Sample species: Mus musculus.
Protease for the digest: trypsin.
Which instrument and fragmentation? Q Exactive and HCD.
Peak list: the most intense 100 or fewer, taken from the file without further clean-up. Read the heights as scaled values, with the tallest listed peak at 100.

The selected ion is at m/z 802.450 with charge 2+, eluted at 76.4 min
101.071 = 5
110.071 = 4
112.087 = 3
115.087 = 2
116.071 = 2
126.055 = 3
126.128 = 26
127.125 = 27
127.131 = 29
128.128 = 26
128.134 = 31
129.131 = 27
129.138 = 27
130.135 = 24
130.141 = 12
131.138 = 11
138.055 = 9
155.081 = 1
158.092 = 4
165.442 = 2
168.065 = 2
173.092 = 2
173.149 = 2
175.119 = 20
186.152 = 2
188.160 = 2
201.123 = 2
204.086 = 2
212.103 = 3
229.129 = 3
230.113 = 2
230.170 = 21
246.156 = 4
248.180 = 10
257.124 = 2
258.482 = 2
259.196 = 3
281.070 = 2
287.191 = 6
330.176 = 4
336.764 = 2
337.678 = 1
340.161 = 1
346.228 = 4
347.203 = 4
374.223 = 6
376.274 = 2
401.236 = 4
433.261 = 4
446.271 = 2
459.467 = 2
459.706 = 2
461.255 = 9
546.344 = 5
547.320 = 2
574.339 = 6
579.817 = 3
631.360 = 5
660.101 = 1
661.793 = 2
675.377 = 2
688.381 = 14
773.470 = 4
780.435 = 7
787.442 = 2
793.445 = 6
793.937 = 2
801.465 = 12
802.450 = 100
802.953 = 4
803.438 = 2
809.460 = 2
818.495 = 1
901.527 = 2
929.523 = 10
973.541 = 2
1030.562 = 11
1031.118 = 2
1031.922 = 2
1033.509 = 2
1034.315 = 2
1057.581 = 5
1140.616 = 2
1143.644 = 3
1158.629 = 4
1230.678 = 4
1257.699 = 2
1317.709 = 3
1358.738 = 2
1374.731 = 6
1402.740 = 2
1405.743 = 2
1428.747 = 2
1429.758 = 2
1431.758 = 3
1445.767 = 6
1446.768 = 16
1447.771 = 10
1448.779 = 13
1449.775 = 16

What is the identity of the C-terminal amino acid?
R (arginine).

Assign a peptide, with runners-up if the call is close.
(+229.16)-GSSLGGLQQTVTAR
Confidence: 99%

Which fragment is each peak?
101.071 = immonium Q | 112.087 = immonium R-NH3 | 126.128 = tag reporter | 127.125 = tag reporter | 127.131 = tag reporter | 128.128 = tag reporter | 128.134 = tag reporter | 129.131 = tag reporter | 129.138 = tag reporter | 130.135 = tag reporter | 130.141 = tag reporter | 131.138 = tag reporter | 155.081 = int TA-H2O | 158.092 = y1-NH3 | 173.092 = int TA | 175.119 = y1 | 201.123 = int SL | 212.103 = int QT-H2O | 229.129 = y2-NH3 | 230.113 = int QT | 230.170 = whole tag | 246.156 = y2 | 257.124 = int QQ | 259.196 = a1 | 287.191 = b1 | 330.176 = y3-NH3 | 346.228 = a2 | 347.203 = y3 | 374.223 = b2 | 433.261 = a3 | 446.271 = y4 | 461.255 = b3 | 546.344 = a4 | 547.320 = y5 | 574.339 = b4 | 631.360 = b5 | 675.377 = y6 | 688.381 = b6 | 793.445 = precursor-H2O(2+) | 793.937 = precursor-NH3(2+) | 802.450 = precursor(2+) | 802.953 = precursor(2+) M+1 | 901.527 = a8 | 929.523 = b8 | 973.541 = y9 | 1030.562 = y10 | 1057.581 = b9 | 1140.616 = b10-H2O | 1143.644 = y11 | 1158.629 = b10 | 1230.678 = y12 | 1257.699 = b11 | 1317.709 = y13 | 1358.738 = b12

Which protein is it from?
Receptor-type tyrosine-protein phosphatase S (Ptprs, B0V2N1), residues 1078 to 1091.

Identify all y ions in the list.
y1, y2, y3, y4, y5, y6, y9, y10, y11, y12 and y13.

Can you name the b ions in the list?
b1, b2, b3, b4, b5, b6, b8, b9, b10, b11 and b12.